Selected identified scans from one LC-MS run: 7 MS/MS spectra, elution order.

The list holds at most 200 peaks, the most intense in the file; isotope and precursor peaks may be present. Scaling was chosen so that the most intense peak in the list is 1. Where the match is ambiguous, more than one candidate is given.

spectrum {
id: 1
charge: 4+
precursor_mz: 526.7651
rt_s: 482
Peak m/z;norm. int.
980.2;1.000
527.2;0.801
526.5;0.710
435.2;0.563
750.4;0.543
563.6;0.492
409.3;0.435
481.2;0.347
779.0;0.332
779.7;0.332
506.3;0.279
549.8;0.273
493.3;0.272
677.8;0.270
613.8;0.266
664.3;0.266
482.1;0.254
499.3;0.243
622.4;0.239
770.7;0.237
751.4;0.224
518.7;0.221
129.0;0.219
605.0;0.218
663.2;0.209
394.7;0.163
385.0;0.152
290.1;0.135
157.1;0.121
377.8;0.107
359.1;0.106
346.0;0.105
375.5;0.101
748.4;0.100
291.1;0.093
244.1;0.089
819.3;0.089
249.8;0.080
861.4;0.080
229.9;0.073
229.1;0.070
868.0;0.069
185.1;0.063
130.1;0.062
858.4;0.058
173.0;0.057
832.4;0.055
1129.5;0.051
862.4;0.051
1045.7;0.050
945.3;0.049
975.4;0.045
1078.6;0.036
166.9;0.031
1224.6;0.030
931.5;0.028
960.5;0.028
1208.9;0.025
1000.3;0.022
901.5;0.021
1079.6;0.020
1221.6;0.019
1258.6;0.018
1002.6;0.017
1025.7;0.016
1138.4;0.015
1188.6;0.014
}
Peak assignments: 435.2 y5 | 663.2 y7 | 750.4 y8 | 1221.6 y12 | 244.1 b2 | 499.3 b5 | 506.3 b9 2+ | 563.6 b10 2+ | 613.8 b11 2+ | 677.8 b12 2+ | 779.0 b14 2+ | 861.4 y9-NH3 | 605.0 b11-H2O 2+ | 129.0 a1 or y1-H2O | 751.4 y8 isotope | 862.4 y9-NH3 isotope
Best candidate: RSPASIDRQNTQSDISGSGK [0.99]
Elemental formula: C83H142N30O34
Error: +0.4 ppm
Intensity explained: 35%
Taxon: Mus musculus

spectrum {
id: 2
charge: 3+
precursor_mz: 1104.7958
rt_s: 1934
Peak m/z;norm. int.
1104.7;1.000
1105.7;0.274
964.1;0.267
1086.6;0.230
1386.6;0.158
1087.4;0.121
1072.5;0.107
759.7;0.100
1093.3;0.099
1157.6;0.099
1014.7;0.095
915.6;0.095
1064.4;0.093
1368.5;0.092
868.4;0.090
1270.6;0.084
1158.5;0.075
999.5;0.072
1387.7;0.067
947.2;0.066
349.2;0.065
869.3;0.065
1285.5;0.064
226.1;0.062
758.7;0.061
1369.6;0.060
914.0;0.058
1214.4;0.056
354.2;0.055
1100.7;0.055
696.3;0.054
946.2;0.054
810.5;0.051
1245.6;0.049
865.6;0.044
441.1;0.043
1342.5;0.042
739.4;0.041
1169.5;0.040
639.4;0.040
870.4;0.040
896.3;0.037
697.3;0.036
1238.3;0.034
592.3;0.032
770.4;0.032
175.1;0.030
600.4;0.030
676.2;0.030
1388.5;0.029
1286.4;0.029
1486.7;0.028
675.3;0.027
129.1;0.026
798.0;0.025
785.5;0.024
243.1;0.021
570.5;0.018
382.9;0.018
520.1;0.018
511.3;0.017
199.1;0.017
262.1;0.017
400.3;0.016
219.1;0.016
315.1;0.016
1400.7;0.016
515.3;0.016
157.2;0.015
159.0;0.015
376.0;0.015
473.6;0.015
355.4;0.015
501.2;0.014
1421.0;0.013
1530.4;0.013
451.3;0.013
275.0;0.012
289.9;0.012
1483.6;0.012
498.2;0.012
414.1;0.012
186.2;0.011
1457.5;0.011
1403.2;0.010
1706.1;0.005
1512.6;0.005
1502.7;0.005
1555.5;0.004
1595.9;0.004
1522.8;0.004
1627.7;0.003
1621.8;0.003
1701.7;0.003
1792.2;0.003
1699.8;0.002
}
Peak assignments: 175.1 y1 | 349.2 y3 | 592.3 y5 | 739.4 y6 | 868.4 y7 | 999.5 y8 | 1086.6 y9 | 1157.6 y10 | 1270.6 y11 | 1486.7 y13 | 1701.7 y15 | 915.6 y16 2+ | 964.1 y17 2+ | 1014.7 y18 2+ | 1100.7 y20 2+ | 219.1 b2 | 1285.5 b12 | 1386.6 b13 | 1483.6 b14 | 914.0 b17 2+ | 157.2 y1-H2O | 515.3 b5-H2O | 1368.5 b13-H2O | 869.3 y7 isotope | 1087.4 y9 isotope | 1158.5 y10 isotope | 1286.4 b12 isotope | 1387.7 b13 isotope
Best candidate: SMANEANHEETATPQQSSELASMEM(+15.99)NESSR [0.99]
Elemental formula: C128H206N40O57S3
Error: +1.3 ppm
Intensity explained: 39%
Taxon: Mus musculus

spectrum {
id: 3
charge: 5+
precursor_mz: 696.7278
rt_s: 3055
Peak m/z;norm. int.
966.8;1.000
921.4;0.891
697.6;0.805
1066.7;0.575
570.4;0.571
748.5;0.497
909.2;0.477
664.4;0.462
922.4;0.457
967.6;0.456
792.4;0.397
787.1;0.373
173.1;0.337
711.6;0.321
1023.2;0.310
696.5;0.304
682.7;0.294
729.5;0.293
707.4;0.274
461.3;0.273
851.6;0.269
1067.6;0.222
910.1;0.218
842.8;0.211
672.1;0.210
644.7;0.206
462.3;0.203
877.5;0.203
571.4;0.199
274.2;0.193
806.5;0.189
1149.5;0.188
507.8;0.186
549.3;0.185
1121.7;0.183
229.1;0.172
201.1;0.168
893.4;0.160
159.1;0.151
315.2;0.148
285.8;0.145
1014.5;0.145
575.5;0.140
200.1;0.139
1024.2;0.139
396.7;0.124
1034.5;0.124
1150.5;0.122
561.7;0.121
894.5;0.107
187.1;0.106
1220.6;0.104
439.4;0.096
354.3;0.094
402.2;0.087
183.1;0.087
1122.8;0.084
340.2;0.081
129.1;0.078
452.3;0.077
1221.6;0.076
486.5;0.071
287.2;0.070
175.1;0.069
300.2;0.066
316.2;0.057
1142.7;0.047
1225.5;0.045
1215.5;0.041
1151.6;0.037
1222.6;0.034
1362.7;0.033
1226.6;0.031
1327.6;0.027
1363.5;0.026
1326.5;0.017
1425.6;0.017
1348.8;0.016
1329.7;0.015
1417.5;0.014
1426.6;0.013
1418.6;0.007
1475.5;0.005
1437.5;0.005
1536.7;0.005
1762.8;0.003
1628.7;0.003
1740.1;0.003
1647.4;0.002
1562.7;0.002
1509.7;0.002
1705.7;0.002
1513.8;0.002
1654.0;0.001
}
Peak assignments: 175.1 y1 | 402.2 y3 | 570.4 y5 | 285.8 y5 2+ | 707.4 y6 | 354.3 y6 2+ | 806.5 y7 | 877.5 y8 | 439.4 y8 2+ | 507.8 y9 2+ | 1142.7 y10 | 672.1 y12 2+ | 729.5 y13 2+ | 787.1 y14 2+ | 851.6 y15 2+ | 909.2 y16 2+ | 966.8 y17 2+ | 644.7 y17 3+ | 1023.2 y18 2+ | 682.7 y18 3+ | 1066.7 y19 2+ | 711.6 y19 3+ | 315.2 b3 | 549.3 b5 | 664.4 b6 | 792.4 b7 | 396.7 b7 2+ | 921.4 b8 | 461.3 b8 2+ | 1034.5 b9 | 1149.5 b10 | 575.5 b10 2+ | 1220.6 b11 | 129.1 a1 | 287.2 a3 | 893.4 a8 | 1014.5 y9 or y18-NH3 2+ | 571.4 y5 isotope | 922.4 b8 isotope | 1150.5 b10 isotope | 1221.6 b11 isotope
Best candidate: RGTFSDQELDAQSLDDEDDSLQHAVHPALNR [0.99]
Elemental formula: C144H223N45O56
Error: +1.2 ppm
Intensity explained: 65%
Taxon: Mus musculus

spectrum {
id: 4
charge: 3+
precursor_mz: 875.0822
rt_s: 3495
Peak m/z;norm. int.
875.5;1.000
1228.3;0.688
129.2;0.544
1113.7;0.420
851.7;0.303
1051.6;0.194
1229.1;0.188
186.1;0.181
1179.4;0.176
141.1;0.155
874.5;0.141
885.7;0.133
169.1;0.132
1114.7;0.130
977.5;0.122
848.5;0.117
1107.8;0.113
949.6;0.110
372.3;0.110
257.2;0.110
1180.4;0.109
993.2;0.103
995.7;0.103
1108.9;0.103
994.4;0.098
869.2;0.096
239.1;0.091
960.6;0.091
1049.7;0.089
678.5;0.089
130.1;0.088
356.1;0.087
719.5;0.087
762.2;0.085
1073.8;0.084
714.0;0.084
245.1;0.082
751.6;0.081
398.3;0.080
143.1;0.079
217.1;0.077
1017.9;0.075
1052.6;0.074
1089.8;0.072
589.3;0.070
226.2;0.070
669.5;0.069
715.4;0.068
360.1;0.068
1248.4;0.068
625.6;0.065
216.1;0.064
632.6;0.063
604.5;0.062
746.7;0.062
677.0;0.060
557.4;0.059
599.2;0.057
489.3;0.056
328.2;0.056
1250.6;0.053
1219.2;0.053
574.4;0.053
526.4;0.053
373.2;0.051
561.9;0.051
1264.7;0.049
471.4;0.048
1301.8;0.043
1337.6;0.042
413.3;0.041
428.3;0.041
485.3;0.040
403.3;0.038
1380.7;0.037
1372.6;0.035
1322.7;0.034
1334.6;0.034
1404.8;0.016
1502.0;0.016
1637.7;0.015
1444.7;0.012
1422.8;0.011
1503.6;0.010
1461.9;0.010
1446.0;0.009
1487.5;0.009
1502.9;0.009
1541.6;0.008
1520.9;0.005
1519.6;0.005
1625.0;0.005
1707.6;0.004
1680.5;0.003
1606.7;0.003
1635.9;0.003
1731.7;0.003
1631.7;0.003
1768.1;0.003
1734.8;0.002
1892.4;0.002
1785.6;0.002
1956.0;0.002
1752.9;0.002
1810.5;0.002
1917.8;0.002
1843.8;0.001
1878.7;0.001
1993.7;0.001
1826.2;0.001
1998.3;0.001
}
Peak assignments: 574.4 y4 | 1051.6 y9 | 526.4 y9 2+ | 561.9 y10 2+ | 1179.4 y11 | 1250.6 y12 | 625.6 y12 2+ | 1337.6 y13 | 669.5 y13 2+ | 1228.3 y23 2+ | 851.7 y24 3+ | 169.1 b2 | 1444.7 b14 | 751.6 b15 2+ | 977.5 y8-NH3 | 1219.2 y23-H2O 2+ | 678.5 b13-H2O 2+ | 714.0 b14-H2O 2+ | 141.1 a2 | 869.2 precursor-H2O 3+ | 1052.6 y9 isotope | 1180.4 y11 isotope
Best candidate: APPEFVRDVMGSSAGAGSGEFHVYR [0.90]
Elemental formula: C115H171N33O36S
Error: -1.4 ppm
Intensity explained: 30%
Taxon: Mus musculus

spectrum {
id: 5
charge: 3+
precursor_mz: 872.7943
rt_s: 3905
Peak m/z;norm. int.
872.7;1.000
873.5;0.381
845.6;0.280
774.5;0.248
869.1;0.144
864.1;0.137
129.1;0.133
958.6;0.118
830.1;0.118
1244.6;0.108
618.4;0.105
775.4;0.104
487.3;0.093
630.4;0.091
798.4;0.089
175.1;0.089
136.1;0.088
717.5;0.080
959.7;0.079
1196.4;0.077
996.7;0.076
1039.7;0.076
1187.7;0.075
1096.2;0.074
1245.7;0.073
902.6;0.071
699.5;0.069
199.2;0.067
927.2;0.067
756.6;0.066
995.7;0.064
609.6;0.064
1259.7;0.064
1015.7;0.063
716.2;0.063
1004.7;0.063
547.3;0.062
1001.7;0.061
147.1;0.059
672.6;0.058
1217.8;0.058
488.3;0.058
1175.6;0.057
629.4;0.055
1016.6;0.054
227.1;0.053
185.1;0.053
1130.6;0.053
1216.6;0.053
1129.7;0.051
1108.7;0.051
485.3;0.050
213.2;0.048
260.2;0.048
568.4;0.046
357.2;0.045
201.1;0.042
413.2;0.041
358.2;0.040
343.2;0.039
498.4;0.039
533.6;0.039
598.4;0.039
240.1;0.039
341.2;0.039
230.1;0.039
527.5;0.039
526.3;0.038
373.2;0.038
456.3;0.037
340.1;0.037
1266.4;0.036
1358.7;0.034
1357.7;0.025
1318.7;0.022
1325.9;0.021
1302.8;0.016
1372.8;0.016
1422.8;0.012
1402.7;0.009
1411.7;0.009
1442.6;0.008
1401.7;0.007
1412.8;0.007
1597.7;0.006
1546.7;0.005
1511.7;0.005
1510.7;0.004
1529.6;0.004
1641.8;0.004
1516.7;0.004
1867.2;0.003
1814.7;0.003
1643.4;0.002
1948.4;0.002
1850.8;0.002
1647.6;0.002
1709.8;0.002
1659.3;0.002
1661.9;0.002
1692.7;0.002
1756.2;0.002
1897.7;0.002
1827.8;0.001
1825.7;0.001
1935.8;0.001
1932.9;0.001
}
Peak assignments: 175.1 y1 | 618.4 y5 | 717.5 y6 | 774.5 y7 | 845.6 y8 | 958.6 y9 | 1187.7 y11 | 1244.6 y12 | 1357.7 y13 | 1129.7 y21 2+ | 699.5 b6 | 1259.7 b11 | 630.4 b11 2+ | 1372.8 b12 | 830.1 b15 2+ | 240.1 b2-H2O | 341.2 b3-H2O | 568.4 b5-H2O | 1411.7 b13-H2O | 230.1 a2 | 487.3 y4 or b4 | 775.4 y7 isotope | 1245.7 y12 isotope | 1412.8 b13-H2O isotope
Best candidate: EKTKVIESTQDLGNDLAGVMALQR [0.99]
Elemental formula: C110H190N32O39S
Error: +0.8 ppm
Intensity explained: 30%
Taxon: Mus musculus

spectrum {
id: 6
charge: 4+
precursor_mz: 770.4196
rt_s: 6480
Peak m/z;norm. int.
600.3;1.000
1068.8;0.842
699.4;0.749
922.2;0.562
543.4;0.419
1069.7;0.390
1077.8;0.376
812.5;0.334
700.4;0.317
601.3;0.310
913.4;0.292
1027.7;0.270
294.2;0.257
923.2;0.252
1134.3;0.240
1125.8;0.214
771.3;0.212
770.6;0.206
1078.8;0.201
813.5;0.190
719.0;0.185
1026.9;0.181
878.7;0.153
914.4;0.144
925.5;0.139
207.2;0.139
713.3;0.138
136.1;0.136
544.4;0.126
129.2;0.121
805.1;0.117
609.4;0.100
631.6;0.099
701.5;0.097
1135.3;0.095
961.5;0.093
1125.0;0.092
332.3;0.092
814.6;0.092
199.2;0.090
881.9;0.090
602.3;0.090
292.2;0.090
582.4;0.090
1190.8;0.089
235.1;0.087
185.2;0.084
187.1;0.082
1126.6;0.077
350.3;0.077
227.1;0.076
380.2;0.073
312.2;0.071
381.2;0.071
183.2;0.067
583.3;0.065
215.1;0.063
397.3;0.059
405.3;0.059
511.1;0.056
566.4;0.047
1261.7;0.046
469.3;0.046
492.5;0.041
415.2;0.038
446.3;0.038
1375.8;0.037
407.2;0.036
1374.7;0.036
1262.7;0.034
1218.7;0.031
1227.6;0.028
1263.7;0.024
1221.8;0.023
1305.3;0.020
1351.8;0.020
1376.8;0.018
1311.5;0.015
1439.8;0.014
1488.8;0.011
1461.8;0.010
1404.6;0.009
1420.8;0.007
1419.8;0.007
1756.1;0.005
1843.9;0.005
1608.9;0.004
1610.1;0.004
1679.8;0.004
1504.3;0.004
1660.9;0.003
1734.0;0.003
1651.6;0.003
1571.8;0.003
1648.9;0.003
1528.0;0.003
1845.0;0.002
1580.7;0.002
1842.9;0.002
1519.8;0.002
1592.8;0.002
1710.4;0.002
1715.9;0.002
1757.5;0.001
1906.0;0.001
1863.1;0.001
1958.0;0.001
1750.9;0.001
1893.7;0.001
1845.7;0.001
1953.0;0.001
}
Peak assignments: 332.3 y4 | 446.3 y5 | 543.4 y6 | 600.3 y7 | 699.4 y8 | 350.3 y8 2+ | 812.5 y9 | 925.5 y10 | 235.1 b2 | 292.2 b3 | 405.3 b4 | 511.1 b9 2+ | 1261.7 b11 | 631.6 b11 2+ | 1374.7 b12 | 1461.8 b13 | 1608.9 b14 | 805.1 b14 2+ | 922.2 b16 2+ | 1077.8 b19 2+ | 719.0 b19 3+ | 1134.3 b20 2+ | 1190.8 b21 2+ | 129.2 y1-H2O | 187.1 y2-NH3 | 582.4 y7-H2O | 1218.7 y13-H2O | 961.5 b17-H2O 2+ | 1068.8 b19-H2O 2+ | 207.2 a2 | 878.7 b15 2+ or b24 3+ | 544.4 y6 isotope | 601.3 y7 isotope | 700.4 y8 isotope | 813.5 y9 isotope | 1262.7 b11 isotope | 1375.8 b12 isotope | 1610.1 b14 isotope
Best candidate: SFGIEDKDKQIISFFSPLTILVGPNGAGK [0.99]
Elemental formula: C142H224N34O42
Error: +1.8 ppm
Intensity explained: 61%
Taxon: Mus musculus

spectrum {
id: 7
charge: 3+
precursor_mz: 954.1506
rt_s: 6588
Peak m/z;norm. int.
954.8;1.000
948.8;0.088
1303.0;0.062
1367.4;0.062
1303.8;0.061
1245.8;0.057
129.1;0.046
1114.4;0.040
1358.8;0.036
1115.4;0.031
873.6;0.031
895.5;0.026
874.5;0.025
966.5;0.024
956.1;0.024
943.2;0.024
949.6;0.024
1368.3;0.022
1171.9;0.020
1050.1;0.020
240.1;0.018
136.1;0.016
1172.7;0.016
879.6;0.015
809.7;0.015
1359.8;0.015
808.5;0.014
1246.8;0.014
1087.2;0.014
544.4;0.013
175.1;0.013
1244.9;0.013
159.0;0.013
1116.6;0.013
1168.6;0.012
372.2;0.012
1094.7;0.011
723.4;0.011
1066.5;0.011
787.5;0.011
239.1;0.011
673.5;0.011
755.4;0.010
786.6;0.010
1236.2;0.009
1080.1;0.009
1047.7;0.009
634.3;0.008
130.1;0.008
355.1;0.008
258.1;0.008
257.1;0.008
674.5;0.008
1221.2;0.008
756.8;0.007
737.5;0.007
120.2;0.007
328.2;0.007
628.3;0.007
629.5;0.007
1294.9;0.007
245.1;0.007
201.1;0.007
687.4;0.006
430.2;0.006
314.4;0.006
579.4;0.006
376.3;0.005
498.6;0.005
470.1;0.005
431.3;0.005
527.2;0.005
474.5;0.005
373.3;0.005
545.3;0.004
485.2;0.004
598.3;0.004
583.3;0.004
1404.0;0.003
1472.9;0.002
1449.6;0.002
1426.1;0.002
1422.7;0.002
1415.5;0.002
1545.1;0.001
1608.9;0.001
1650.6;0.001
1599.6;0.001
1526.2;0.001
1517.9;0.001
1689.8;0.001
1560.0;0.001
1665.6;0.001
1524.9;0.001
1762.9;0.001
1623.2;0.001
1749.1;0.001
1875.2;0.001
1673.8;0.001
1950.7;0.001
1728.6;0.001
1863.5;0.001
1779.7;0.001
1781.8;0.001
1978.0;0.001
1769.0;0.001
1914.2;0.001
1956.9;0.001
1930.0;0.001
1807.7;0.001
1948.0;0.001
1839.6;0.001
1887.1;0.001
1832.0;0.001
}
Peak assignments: 175.1 y1 | 544.4 y5 | 673.5 y6 | 786.6 y7 | 1114.4 y19 2+ | 1171.9 y20 2+ | 1303.0 y22 2+ | 257.1 b2 | 129.1 b2 2+ | 372.2 b3 | 634.3 b5 | 1094.7 b18 2+ | 328.2 y3-NH3 | 527.2 y5-NH3 | 1236.2 y21-H2O 2+ | 239.1 b2-H2O | 240.1 b2-NH3 | 355.1 b3-NH3 | 120.2 imm(F) | 545.3 y5 isotope
Best candidate: KQDFDENDILRELEELSLEAQGIR [0.99]
Elemental formula: C122H198N34O45
Error: +1.7 ppm
Intensity explained: 14%
Taxon: Mus musculus

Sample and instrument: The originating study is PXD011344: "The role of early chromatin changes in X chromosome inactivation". The biological source of the sample is Mus musculus. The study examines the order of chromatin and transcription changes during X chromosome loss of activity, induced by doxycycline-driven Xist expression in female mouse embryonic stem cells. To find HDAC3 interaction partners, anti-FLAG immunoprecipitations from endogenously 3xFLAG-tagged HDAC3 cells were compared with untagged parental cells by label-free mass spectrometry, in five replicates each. Sample conditions: strain: TX1072 female embryonic stem cell line or derived clone; material: embryonic stem cell nuclear extract; extract: anti-FLAG immunoprecipitation, on-bead digest. Cleaved with trypsin. The measurements used Orbitrap Fusion as the mass spectrometer and HCD for fragmentation. Low-resolution MS/MS; allow 0.5 m/z on fragment masses.